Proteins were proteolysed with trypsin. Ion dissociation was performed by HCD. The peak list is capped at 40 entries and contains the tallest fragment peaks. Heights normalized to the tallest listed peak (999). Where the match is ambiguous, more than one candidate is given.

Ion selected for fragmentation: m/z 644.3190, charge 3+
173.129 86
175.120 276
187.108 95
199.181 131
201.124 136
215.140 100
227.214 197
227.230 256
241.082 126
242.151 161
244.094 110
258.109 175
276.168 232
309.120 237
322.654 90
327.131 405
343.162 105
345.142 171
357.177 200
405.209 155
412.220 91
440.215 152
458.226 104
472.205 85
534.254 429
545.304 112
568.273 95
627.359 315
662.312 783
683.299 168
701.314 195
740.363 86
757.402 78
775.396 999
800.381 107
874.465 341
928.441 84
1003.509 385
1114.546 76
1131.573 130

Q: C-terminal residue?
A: Arginine, i.e. R.

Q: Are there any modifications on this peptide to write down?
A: Negative.

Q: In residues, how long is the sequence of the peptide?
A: Its length is 16 residues.

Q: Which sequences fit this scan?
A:
1. ESQLQDVQEVLQEETR (0.99)

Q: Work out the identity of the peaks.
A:
  175.120 y1 +R
  276.168 y2 +T
  405.209 y3 +E
  534.254 y4 +E
  662.312 y5 +Q
  775.396 y6 +L
  874.465 y7 +V
  1003.509 y8 +E
  1131.573 y9 +Q
  345.142 b3 +ESQ
  458.226 b4 +L
  701.314 b6 +QD
  800.381 b7 +V
  928.441 b8 +Q
  322.654 y5-18^2
  1114.546 y9-17
  327.131 b3-18
  440.215 b4-18
  568.273 b5-18
  683.299 b6-18
  242.151 int(QL)
  244.094 int(QD)
  258.109 int(QE)
  343.162 int(QDV)
  357.177 int(LQD)
  472.205 int(DVQE)

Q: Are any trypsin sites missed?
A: No missed sites.